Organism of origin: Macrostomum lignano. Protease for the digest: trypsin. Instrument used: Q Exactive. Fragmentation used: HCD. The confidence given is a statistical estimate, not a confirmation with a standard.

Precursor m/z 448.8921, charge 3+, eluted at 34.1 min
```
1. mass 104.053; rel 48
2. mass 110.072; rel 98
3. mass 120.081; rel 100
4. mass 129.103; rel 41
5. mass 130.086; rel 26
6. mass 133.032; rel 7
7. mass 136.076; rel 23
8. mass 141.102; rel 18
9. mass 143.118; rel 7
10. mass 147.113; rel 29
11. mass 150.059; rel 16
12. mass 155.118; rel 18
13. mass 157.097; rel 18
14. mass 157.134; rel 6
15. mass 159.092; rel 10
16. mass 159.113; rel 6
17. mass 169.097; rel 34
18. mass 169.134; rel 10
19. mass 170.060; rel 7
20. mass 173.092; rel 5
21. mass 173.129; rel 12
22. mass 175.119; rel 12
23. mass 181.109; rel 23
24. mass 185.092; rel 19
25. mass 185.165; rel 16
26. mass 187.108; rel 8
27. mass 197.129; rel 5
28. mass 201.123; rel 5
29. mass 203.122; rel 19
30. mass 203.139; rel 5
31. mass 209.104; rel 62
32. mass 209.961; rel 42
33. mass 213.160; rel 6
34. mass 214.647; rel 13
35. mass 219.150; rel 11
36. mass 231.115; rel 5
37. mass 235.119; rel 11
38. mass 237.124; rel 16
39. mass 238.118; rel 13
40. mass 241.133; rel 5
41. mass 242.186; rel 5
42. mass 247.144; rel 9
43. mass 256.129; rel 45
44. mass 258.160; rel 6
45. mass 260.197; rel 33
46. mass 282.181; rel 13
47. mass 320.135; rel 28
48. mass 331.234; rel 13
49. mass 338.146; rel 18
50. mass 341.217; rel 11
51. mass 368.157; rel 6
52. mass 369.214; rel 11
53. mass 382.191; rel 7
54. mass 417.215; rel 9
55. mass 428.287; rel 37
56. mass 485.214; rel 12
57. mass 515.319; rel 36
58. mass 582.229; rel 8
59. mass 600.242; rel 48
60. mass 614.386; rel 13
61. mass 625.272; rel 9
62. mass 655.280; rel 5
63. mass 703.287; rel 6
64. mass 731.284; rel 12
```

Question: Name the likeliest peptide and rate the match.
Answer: HAEFDMVSPALK [secure, 99%]

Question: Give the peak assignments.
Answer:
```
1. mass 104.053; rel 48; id immonium M
2. mass 110.072; rel 98; id immonium H
3. mass 120.081; rel 100; id immonium F
4. mass 129.103; rel 41; id y1-H2O
5. mass 130.086; rel 26; id y1-NH3
6. mass 133.032; rel 7; id unassigned
7. mass 136.076; rel 23; id unassigned
8. mass 141.102; rel 18; id int(PA-CO)
9. mass 143.118; rel 7; id unassigned
10. mass 147.113; rel 29; id y1
11. mass 150.059; rel 16; id unassigned
12. mass 155.118; rel 18; id unassigned
13. mass 157.097; rel 18; id int(SP-CO)
14. mass 157.134; rel 6; id unassigned
15. mass 159.092; rel 10; id unassigned
16. mass 159.113; rel 6; id int(VS-CO)
17. mass 169.097; rel 34; id int(PA)
18. mass 169.134; rel 10; id unassigned
19. mass 170.060; rel 7; id unassigned
20. mass 173.092; rel 5; id unassigned
21. mass 173.129; rel 12; id unassigned
22. mass 175.119; rel 12; id unassigned
23. mass 181.109; rel 23; id a2
24. mass 185.092; rel 19; id int(SP)
25. mass 185.165; rel 16; id unassigned
26. mass 187.108; rel 8; id int(VS)
27. mass 197.129; rel 5; id unassigned
28. mass 201.123; rel 5; id unassigned
29. mass 203.122; rel 19; id int(MV-CO)
30. mass 203.139; rel 5; id unassigned
31. mass 209.104; rel 62; id b2
32. mass 209.961; rel 42; id unassigned
33. mass 213.160; rel 6; id unassigned
34. mass 214.647; rel 13; id y4 2+
35. mass 219.150; rel 11; id unassigned
36. mass 231.115; rel 5; id int(MV)
37. mass 235.119; rel 11; id unassigned
38. mass 237.124; rel 16; id unassigned
39. mass 238.118; rel 13; id int(SPA-H2O)
40. mass 241.133; rel 5; id unassigned
41. mass 242.186; rel 5; id y2-H2O
42. mass 247.144; rel 9; id unassigned
43. mass 256.129; rel 45; id int(SPA)
44. mass 258.160; rel 6; id y5 2+
45. mass 260.197; rel 33; id y2
46. mass 282.181; rel 13; id int(PAL)
47. mass 320.135; rel 28; id b3-H2O
48. mass 331.234; rel 13; id y3
49. mass 338.146; rel 18; id b3
50. mass 341.217; rel 11; id unassigned
51. mass 368.157; rel 6; id unassigned
52. mass 369.214; rel 11; id int(SPAL)
53. mass 382.191; rel 7; id unassigned
54. mass 417.215; rel 9; id unassigned
55. mass 428.287; rel 37; id y4
56. mass 485.214; rel 12; id b4
57. mass 515.319; rel 36; id y5
58. mass 582.229; rel 8; id b5-H2O
59. mass 600.242; rel 48; id b5
60. mass 614.386; rel 13; id y6
61. mass 625.272; rel 9; id unassigned
62. mass 655.280; rel 5; id unassigned
63. mass 703.287; rel 6; id a6
64. mass 731.284; rel 12; id b6
```